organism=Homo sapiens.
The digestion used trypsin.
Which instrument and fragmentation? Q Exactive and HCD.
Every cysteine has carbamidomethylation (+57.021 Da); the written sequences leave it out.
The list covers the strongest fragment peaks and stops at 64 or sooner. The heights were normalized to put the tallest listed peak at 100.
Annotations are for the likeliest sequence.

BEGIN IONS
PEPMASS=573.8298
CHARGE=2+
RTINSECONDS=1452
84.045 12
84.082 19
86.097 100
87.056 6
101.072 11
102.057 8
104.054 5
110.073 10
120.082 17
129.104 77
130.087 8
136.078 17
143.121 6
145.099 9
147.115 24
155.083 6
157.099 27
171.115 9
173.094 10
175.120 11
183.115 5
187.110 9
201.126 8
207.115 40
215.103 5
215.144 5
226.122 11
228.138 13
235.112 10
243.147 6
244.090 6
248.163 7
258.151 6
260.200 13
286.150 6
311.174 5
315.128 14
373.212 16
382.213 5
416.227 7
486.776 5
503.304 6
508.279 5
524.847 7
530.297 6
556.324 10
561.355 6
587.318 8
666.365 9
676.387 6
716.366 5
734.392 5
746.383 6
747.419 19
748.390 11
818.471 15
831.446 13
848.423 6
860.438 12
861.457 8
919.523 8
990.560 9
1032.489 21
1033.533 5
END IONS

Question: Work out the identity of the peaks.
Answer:
147.115: y1
248.163: y2
676.387: y6
818.471: y8
919.523: y9
990.560: y10
157.099: b2
228.138: b3
130.087: y1-NH3
486.776: y10-H2O²⁺
311.174: b4-H2O
382.213: b5-H2O
129.104: a2
143.121: int(VA-CO)
145.099: int(AT-CO)
155.083: int(AT-H2O)
171.115: int(VA)
173.094: int(AT)
183.115: int(VT-H2O)
201.126: int(VT)
84.082: immonium K-NH3
86.097: immonium L/I

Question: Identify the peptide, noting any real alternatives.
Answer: GVATAADTLVTK - 99%

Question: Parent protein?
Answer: Palmitoyl-protein thioesterase ABHD10, mitochondrial (ABHD10, Q9NUJ1), residues 174 to 185.